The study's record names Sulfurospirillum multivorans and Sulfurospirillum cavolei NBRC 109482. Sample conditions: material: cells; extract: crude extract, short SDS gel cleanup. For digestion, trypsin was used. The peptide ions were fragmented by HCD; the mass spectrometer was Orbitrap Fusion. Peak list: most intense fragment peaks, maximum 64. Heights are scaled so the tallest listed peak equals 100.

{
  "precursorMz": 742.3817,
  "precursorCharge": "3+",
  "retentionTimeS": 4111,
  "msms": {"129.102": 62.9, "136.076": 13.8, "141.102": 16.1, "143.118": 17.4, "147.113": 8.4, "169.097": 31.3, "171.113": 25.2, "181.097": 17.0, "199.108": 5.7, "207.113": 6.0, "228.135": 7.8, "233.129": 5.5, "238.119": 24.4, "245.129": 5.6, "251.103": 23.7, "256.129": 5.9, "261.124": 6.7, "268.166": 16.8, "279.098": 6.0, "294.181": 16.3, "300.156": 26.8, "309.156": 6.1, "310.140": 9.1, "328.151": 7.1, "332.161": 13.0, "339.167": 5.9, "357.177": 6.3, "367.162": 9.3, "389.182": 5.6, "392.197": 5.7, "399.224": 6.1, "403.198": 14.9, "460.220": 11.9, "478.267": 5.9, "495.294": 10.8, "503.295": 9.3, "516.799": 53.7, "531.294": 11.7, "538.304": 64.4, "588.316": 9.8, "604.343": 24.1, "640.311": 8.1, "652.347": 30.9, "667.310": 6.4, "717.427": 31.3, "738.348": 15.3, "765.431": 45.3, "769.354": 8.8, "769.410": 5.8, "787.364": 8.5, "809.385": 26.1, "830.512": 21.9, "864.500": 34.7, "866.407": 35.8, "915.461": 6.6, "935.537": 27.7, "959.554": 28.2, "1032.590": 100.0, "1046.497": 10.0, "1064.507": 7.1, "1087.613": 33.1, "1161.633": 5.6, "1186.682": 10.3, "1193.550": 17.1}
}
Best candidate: DYKPYAAGPTEPAVLNPFFK, high
PTMs: none
Monoisotopic mass: 2224.1205 Da
Error: +1.3 ppm
Share of listed intensity explained: 75%
Cleavages seen: 14 of 19
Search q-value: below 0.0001
Protein match: 2-oxoglutarate oxidoreductase, alpha subunit (oorA, A0AA86ALL3)
Order taken from the database: D1-Y2, K3-Y5, P9-T10, P17-F18
Annotated peaks:
* 129.102 = y1-H2O
* 136.076 = imm Y
* 141.102 = int(PA-CO)
* 143.118 = int(AV-CO)
* 147.113 = y1
* 169.097 = int(PA)
* 171.113 = int(AV)
* 181.097 = int(PT-H2O)
* 199.108 = int(PT)
* 228.135 = int(LN)
* 233.129 = int(PY-CO)
* 238.119 = int(GPT-H2O)
* 245.129 = int(PF)
* 251.103 = a2
* 256.129 = int(GPT)
* 261.124 = int(PY)
* 268.166 = int(PAV)
* 279.098 = b2
* 294.181 = y2
* 310.140 = int(PTE-H2O)
* 328.151 = int(PTE)
* 332.161 = int(PYA)
* 389.182 = b3-H2O
* 392.197 = int(PFF)
* 403.198 = int(PYAA)
* 460.220 = int(PYAAG)
* 495.294 = int(PAVLN)
* 516.799 = y9(2+)
* 538.304 = y4
* 652.347 = y5
* 667.310 = b5
* 738.348 = b6
* 765.431 = y6
* 809.385 = b7
* 864.500 = y7
* 866.407 = b8
* 935.537 = y8
* 1032.590 = y9
* 1046.497 = b10-H2O
* 1064.507 = b10
* 1161.633 = y10
* 1193.550 = b11